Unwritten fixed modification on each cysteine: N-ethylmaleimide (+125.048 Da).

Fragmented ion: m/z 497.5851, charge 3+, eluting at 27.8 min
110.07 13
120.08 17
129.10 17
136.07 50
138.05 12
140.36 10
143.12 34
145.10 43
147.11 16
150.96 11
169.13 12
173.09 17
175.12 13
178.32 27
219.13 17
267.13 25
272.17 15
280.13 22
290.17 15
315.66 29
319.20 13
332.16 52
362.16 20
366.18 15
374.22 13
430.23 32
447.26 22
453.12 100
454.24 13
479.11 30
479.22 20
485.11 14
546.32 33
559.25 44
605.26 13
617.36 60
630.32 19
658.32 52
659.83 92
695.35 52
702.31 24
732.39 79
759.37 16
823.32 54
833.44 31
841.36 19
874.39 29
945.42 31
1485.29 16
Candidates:
- TADRDVTDAVQTAK	99%
Modified residues: none
Formula: C60H103N19O25
Theoretical neutral mass: 1489.7372 Da
Explained intensity: 51%
Bond coverage: 10 of 13
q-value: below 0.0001
Cleavage: one end was not made by the enzyme
Order not fixed by the main ion series: D3-D5, T12-A13
Assigned peaks: y(1) 147.11, y(3) 319.20, y(4) 447.26, y(5) 546.32, y(6) 617.36, y(7) 732.39, y(8) 833.44, y(12)++ 659.83, y(13)++ 695.35, b(2) 173.09, b(5) 559.25, b(5)++ 280.13, b(6) 658.32, b(7) 759.37, b(8) 874.39, b(9) 945.42, y(1)-H2O 129.10, y(4)-NH3 430.23, a(2) 145.10, a(6) 630.32

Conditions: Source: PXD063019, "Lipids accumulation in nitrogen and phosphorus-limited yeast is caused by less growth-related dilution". Species listed for the study: Yarrowia lipolytica and Rhodotorula toruloides. Experimental condition: strain: IFO0880; material: cells; method: label-free data-dependent acquisition, Orbitrap Fusion Lumos. The enzyme used for digestion was trypsin. Fragmentation technique: HCD.